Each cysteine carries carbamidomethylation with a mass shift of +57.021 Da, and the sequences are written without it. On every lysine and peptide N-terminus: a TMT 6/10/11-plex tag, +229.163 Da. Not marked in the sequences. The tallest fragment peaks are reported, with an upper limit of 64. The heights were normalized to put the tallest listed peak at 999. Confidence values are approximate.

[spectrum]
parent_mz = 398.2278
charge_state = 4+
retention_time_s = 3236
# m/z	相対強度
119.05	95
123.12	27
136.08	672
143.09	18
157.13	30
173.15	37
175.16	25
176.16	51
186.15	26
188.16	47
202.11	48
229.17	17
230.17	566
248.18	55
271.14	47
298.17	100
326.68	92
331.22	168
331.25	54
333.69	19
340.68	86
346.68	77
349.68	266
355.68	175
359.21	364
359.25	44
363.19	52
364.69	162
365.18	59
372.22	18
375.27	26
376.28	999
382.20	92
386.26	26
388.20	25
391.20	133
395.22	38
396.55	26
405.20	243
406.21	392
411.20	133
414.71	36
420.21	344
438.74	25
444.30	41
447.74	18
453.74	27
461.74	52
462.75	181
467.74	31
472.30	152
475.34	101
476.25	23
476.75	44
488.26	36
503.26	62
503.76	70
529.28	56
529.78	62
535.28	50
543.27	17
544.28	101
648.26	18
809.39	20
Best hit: ELLSELYVK with a calcium ion in place of two protons (+37.947 Da); the site is not settled, 90%
Source protein: Phosphorylase b kinase regulatory subunit alpha, skeletal muscle isoform (Phka1, P18826) | Location: 809-817 | Species: Mus musculus | Observed mass: 1588.882 Da
Peak labels:
ion	m/z
imm. Y	136.08
cleaved tag	230.17
a1	331.22
b1	359.21
y1-NH3	359.25
y1	376.28
a2	444.30
b2	472.30
y2	475.34
y6 2+	503.26
y6 2+ 13C	503.76

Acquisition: The sample material stems from Mus musculus. Sample conditions: strain: C57BL/6 background; material: tibialis anterior muscle; health: mixed: healthy and Duchenne muscular dystrophy models; time: 80 weeks of age; multiplexed genotypes: wild type, mdx, mdx52 (3 mice each); fraction: IEF fraction 48. Proteolytic enzyme: trypsin. Fragment spectra were generated by HCD and measured on Q Exactive.